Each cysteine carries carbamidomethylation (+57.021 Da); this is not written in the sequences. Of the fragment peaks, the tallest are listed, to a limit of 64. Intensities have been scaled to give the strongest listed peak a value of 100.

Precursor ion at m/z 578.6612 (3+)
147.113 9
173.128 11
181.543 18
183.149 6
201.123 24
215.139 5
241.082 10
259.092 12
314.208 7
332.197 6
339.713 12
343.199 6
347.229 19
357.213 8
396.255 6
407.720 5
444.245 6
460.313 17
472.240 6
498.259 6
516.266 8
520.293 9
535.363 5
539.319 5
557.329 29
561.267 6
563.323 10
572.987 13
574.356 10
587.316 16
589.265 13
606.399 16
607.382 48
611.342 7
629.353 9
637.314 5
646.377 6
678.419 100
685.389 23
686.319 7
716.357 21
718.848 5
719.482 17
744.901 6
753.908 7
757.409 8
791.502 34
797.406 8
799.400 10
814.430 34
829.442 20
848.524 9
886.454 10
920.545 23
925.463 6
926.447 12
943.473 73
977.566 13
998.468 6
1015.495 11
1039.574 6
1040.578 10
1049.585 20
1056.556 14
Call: KVESLQEEIAFLK[+72.0211]K
Probability: 65%
Other possibilities: KVESLQEEIAFLKK[+72.0211] - 10%
Measured neutral mass: 1732.962 Da
Peak labels under the best match: y1 = 147.113, SL-CO internal = 173.128, SL internal = 201.123, EE-H2O internal = 241.082, EE internal = 259.092, LK[+72.0211] internal = 314.208, IAF internal = 332.197, y5^2 = 339.713, b6^2 = 343.199, y2 = 347.229, b3 = 357.213, y6^2 = 396.255, b7^2 = 407.720, b4 = 444.245, y3 = 460.313, b8^2 = 472.240, b5-H2O = 539.319, b5 = 557.329, prec-NH3^3 = 572.987, y4 = 607.382, y5 = 678.419, b6 = 685.389, y12-H2O^2 = 744.901, y12^2 = 753.908, y6 = 791.502, b7-NH3 = 797.406, b7 = 814.430, y7 = 920.545, b8-H2O = 925.463, b8-NH3 = 926.447, b8 = 943.473, y8 = 1049.585, b9 = 1056.556

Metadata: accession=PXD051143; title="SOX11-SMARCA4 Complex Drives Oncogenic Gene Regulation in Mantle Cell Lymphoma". The sample was obtained from Homo sapiens. The sample: strain: JVM2; material: nuclear protein extract; genotype: BioID2 only (control); treatment: doxycycline 0.1 ug/mL and biotin 50 uM; time: 24 h; extract: streptavidin pull-down of biotinylated proteins. Digestion of the proteins employed trypsin. Instrument: Orbitrap Fusion Lumos, HCD.